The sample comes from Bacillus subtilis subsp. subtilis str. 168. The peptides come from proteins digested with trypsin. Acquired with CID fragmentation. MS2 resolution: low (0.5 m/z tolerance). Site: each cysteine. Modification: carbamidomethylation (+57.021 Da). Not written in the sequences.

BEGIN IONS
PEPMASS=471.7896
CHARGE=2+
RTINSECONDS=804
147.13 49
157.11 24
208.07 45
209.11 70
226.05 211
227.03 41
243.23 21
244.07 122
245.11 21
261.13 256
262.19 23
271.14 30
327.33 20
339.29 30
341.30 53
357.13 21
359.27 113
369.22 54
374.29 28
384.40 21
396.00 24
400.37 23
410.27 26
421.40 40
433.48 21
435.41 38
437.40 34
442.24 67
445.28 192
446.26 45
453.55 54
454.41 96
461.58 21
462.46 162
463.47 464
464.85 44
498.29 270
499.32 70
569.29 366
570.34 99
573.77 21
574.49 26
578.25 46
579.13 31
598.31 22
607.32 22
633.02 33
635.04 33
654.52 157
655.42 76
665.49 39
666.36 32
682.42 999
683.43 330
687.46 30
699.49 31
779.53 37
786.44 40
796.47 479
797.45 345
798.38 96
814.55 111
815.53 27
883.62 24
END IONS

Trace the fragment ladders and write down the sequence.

The 2+ precursor ion, m/z 471.7896, has neutral mass 941.565 Da.

Series: y; read from: C-terminus; start: water plus a proton (19.018):
y1 147.13: +128.11 = K/Q
y2 261.13: +114.00 = N
y3 374.29: +113.16 = L/I
y4 445.28: +70.99 = A
y6 687.46: +242.18 = a gap that fits E + L/I, or K/Q + N (order open)
y7 786.44: +98.98 = V
Last y ion to MH+: 156.13 = R

b series read N-terminus first; origin at a proton (1.007):
b ion 369.22: +368.21 = a gap of unknown composition
b ion 498.29: +129.07 = E
b ion 569.29: +71.00 = A
b ion 682.42: +113.13 = L/I
b ion 796.47: +114.05 = N
Gap from the last b ion to MH+ - H2O: 128.09 = K/Q

From b 369.22, y 687.46 and the neutral mass: 113.10 = L/I

Record: peptide RVLEAINK, matched; mass 941.566 Da, calculated. These steps cannot tell L from I or K from Q.

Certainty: 99%
Peak annotations:
- 147.13: y1
- 243.23: y2-18
- 244.07: y2-17
- 261.13: y2
- 341.30: a3
- 369.22: b3
- 374.29: y3
- 445.28: y4
- 446.26: y4 isotope
- 498.29: b4
- 499.32: b4 isotope
- 569.29: b5
- 570.34: b5 isotope
- 654.52: a6
- 682.42: b6
- 683.43: b6 isotope
- 687.46: y6
- 786.44: y7
- 796.47: b7